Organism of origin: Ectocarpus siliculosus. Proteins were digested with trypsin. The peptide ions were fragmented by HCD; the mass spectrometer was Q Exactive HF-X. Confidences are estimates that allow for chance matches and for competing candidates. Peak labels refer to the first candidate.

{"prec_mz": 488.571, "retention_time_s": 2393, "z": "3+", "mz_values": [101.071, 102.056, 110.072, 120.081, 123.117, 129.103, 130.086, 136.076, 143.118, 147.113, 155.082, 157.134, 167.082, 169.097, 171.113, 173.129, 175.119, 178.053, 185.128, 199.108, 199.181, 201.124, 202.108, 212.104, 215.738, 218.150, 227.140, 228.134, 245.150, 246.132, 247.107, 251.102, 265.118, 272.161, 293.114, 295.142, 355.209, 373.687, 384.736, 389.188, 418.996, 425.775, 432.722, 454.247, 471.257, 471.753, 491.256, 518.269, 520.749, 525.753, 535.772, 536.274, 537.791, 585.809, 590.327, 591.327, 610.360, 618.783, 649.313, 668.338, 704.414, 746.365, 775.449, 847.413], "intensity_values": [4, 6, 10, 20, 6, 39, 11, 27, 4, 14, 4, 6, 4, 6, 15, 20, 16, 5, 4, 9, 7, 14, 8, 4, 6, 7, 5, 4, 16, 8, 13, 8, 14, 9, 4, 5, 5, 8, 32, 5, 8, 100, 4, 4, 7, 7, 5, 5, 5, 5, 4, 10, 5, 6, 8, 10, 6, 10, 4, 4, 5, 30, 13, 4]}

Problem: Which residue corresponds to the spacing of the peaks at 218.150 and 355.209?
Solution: The residue mass of histidine (H) is 137.059, which matches the gap of 137.059.

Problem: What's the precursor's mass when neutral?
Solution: Take the m/z, subtract 1.00728, multiply what remains by 3, and you get 1462.691 Da.

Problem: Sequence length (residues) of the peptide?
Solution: 13 residues long.

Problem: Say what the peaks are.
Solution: y1 (147.113), y2 (218.150), y3 (355.209), y4 (518.269), y5 (649.313), y6 (746.365), y6^2 (373.687), y7 (847.413), b2 (293.114), y1-H2O (129.103), y1-NH3 (130.086), y2-NH3 (201.124), y10-H2O^2 (520.749), a1 (102.056), a2 (265.118), int(GGP) (212.104), int(IGG) (228.134), immonium H (110.072), immonium Y (136.076)

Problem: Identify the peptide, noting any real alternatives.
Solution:
* EYIGGPTPMYHAK, probability 99%